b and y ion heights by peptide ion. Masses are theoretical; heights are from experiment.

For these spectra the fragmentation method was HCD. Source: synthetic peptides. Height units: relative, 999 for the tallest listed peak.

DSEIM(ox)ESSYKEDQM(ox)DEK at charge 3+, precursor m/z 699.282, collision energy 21
BEGIN PEAKS
147.113;10 [y1]
203.066;188 [b2]
276.155;48 [y2]
332.109;279 [b3]
445.193;147 [b4]
519.724;34 [y8++]
538.218;11 [y4]
592.228;53 [b5]
601.256;28 [y9++]
644.772;87 [y10++]
658.272;28 [b11++]
666.276;30 [y5]
688.288;220 [y11++]
715.785;13 [b12++]
721.271;32 [b6]
752.809;341 [y12++]
781.303;15 [y6]
808.303;18 [b7]
826.327;999 [y13++]
882.869;745 [y14++]
910.346;26 [y7]
910.846;29 [b15++]
947.390;398 [y15++]
990.906;11 [y16++]
1058.398;8 [b9]
END PEAKS

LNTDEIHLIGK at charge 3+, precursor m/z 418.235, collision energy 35
BEGIN PEAKS
147.113;782 [y1]
204.134;999 [y2]
228.134;298 [b2]
284.184;146 [y5++]
317.218;471 [y3]
340.726;143 [y6++]
430.302;429 [y4]
462.761;140 [y8++]
513.285;175 [y9++]
567.361;491 [y5]
680.445;248 [y6]
809.488;188 [y7]
924.515;163 [y8]
END PEAKS

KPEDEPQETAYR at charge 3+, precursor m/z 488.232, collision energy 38
BEGIN PEAKS
175.119;364 [y1]
205.113;7 [y3++]
226.155;188 [b2]
255.637;10 [y4++]
300.137;14 [b5++]
320.158;17 [y5++]
338.182;286 [y2]
348.664;10 [b6++]
355.198;117 [b3]
409.219;423 [y3]
412.693;11 [b7++]
432.714;17 [y7++]
470.225;308 [b4]
510.267;819 [y4]
599.267;999 [b5]
639.310;722 [y5]
696.320;106 [b6]
767.368;115 [y6]
824.378;107 [b7]
864.421;21 [y7]
953.421;21 [b8]
END PEAKS

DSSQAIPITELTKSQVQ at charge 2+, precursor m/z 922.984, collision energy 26
BEGIN PEAKS
147.076;90 [y1]
203.066;35 [b2]
246.145;110 [y2]
290.098;8 [b3]
374.203;6 [y3]
418.157;85 [b4]
489.194;854 [b5]
589.330;81 [y5]
602.278;378 [b6]
622.348;64 [y11++]
678.890;25 [y12++]
690.378;82 [y6]
699.331;16 [b7]
803.462;53 [y7]
812.415;14 [b8]
849.949;35 [b16++]
913.463;20 [b9]
932.505;40 [y8]
1033.552;94 [y9]
1042.505;11 [b10]
1146.636;13 [y10]
1155.589;14 [b11]
1243.689;999 [y11]
1356.773;36 [y12]
1427.810;17 [y13]
END PEAKS

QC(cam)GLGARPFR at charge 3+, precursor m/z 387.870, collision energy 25
BEGIN PEAKS
175.119;42 [y1]
210.124;7 [y3++]
288.174;11 [y4++]
289.096;11 [b2]
322.187;4 [y2]
323.693;25 [y5++]
352.204;459 [y6++]
408.746;124 [y7++]
419.240;87 [y3]
437.256;999 [y8++]
494.245;7 [b9++]
517.272;163 [y9++]
END PEAKS

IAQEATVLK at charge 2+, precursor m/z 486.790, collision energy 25
BEGIN PEAKS
147.113;132 [y1]
185.128;799 [b2]
260.197;139 [y2]
266.179;5 [y5++]
313.187;182 [b3]
330.700;2 [y6++]
359.265;98 [y3]
394.729;634 [y7++]
430.248;184 [y8++]
442.230;54 [b4]
460.313;119 [y4]
513.267;17 [b5]
531.350;248 [y5]
614.314;9 [b6]
660.393;571 [y6]
713.383;19 [b7]
788.451;999 [y7]
826.467;10 [b8]
859.488;747 [y8]
END PEAKS